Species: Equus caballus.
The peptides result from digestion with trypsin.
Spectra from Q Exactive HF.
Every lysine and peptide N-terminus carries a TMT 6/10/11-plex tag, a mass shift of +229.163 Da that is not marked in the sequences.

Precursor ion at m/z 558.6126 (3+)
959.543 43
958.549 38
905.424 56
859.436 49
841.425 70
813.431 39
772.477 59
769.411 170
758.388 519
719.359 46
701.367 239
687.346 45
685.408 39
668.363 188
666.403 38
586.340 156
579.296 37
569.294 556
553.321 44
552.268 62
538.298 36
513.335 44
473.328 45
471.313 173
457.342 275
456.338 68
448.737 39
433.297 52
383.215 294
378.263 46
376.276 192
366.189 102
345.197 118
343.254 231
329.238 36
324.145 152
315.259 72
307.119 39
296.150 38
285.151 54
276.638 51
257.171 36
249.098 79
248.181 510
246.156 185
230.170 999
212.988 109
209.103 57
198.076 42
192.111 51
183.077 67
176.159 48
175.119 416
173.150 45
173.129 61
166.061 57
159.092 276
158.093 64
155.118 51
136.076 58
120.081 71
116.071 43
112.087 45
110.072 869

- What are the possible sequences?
  LQDDGM(ox)TVWHAR
Confidence: very high, 99%

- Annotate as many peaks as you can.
  175.119	y1 +R
246.156	y2 +A
383.215	y3 +H
192.111	y3 2+
569.294	y4 +W
285.151	y4 2+
668.363	y5 +V
769.411	y6 +T
343.254	b1 +L
471.313	b2 +Q
586.340	b3 +D
701.367	b4 +D
758.388	b5 +G
905.424	b6 +M(ox)
158.093	y1-NH3
366.189	y3-NH3
552.268	y4-NH3
276.638	y4-NH3 2+
841.425	b6-CH4SO
315.259	a1
209.103	internal HA
296.150	internal WH-CO
324.145	internal WH
110.072	imm. H
112.087	imm. R-NH3
159.092	imm. W
230.170	whole tag

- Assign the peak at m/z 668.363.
  m/z 668.363, ion y5, the last 5 residues (VWHAR), charge 1+.

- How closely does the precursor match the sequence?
  Theory gives m/z 558.6138; the error is then -2.1 ppm.